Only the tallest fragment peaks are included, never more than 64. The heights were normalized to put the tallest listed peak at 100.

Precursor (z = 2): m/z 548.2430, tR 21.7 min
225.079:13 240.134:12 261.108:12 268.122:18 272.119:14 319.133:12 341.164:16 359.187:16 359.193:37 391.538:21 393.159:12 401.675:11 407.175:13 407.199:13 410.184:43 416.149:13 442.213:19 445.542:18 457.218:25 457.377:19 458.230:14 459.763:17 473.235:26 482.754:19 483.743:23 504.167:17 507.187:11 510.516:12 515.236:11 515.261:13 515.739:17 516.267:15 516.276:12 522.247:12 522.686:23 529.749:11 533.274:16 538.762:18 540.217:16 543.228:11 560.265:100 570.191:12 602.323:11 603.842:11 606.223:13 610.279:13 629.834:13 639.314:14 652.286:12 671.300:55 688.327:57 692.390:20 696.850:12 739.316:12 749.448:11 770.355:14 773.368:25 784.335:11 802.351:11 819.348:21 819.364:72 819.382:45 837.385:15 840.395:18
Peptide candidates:
1) EFMQSNPDK: 0.99
Chemical formula: C46H70N12O17S | Theoretical neutral mass: 1094.4703 Da | Mass error: +1.1 ppm | Bonds covered: 5 of 8 | Organism: Candidatus Lokiarchaeum | Residues the ladder does not order: E1-F2, P7-K9
Identified fragments: {"272.12": "y5-NH3 2+", "359.19": "y3", "401.68": "y7-NH3 2+", "407.18": "internal FMQ", "410.18": "y7 2+", "473.24": "y4", "560.27": "y5", "606.22": "b5-NH3", "671.30": "y6-NH3", "688.33": "y6", "802.35": "y7-NH3", "819.36": "y7"}

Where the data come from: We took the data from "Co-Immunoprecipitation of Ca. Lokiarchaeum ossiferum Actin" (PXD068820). The sample material stems from Candidatus Lokiarchaeum ossiferum. Conditions of this sample: material: formaldehyde-crosslinked cell lysate; treatment: anti-Lokiactin antibody pull-down; extract: immunoprecipitation, on-bead digest. The proteins were cleaved with trypsin. Tandem mass spectra were obtained on timsTOF HT.